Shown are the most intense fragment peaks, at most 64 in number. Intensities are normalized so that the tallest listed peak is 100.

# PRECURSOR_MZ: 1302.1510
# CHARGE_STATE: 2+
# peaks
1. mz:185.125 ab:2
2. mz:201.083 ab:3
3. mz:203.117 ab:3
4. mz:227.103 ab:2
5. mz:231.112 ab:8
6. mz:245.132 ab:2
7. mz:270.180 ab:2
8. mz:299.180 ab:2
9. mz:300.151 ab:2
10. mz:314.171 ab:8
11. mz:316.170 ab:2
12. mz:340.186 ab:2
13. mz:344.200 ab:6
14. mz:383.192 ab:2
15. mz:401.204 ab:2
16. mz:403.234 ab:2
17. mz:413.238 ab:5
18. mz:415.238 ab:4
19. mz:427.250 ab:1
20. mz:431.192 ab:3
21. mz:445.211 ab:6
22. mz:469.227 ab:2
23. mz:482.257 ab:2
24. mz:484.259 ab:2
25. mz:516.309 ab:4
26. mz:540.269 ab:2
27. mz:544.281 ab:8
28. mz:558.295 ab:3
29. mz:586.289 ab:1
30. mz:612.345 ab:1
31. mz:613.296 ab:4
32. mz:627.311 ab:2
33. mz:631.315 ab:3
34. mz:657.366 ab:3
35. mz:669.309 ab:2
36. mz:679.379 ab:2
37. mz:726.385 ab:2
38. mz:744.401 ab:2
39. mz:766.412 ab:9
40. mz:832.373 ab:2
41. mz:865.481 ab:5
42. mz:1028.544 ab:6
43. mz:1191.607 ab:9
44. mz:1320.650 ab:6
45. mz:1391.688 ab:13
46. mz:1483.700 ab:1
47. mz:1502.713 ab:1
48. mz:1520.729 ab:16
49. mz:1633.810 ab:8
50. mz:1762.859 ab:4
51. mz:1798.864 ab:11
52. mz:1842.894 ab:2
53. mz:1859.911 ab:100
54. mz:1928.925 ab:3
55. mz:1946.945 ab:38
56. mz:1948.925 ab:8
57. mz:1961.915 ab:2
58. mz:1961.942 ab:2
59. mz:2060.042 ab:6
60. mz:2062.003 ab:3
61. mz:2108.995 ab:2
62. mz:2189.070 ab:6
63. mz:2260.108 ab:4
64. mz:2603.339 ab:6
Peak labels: y3 at 403.234; y5 at 679.379; y6 at 766.412; y7 at 865.481; y8 at 1028.544; y9 at 1191.607; y10 at 1320.650; y11 at 1391.688; y12 at 1520.729; y13 at 1633.810; y14 at 1762.859; y15 at 1859.911; y16 at 1946.945; y17 at 2060.042; y18 at 2189.070; y19 at 2260.108; b3 at 344.200; b4 at 415.238; b5 at 544.281; b6 at 657.366; b7 at 744.401; y12-H2O at 1502.713; y15-NH3 at 1842.894; y16-H2O at 1928.925; b7-H2O at 726.385; int PE at 227.103; int MI at 245.132; int IAE at 314.171; int MIA at 316.170; int PEI at 340.186; int AELS at 401.204; int MIAE at 445.211; int PEIE at 469.227; int PEIEA at 540.269; int PEIEAE at 669.309
ID: VMIAELSPEIEAEYYVSYLLDR
Match confidence: near certain, 99%
Not ruled out: nothing close
Elemental formula: C119H183N25O38S | Calculated mass: 2602.2877 Da | Precursor mass error: -0.1 ppm | Intensity explained: 76% | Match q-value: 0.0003 | Taxon: Streptomyces rimosus | Neutral mass: 2602.287 Da

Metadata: The sample originates from Streptomyces rimosus subsp. rimosus. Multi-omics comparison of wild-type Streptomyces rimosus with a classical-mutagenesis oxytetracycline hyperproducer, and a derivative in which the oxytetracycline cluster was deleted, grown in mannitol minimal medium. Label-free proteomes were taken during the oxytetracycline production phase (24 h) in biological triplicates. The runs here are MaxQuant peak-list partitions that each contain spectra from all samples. Experimental condition: material: cells. The digesting enzyme was trypsin. Instrument: Q Exactive HF. Fragments with a clear isotope pattern were recalculated as singly charged ions.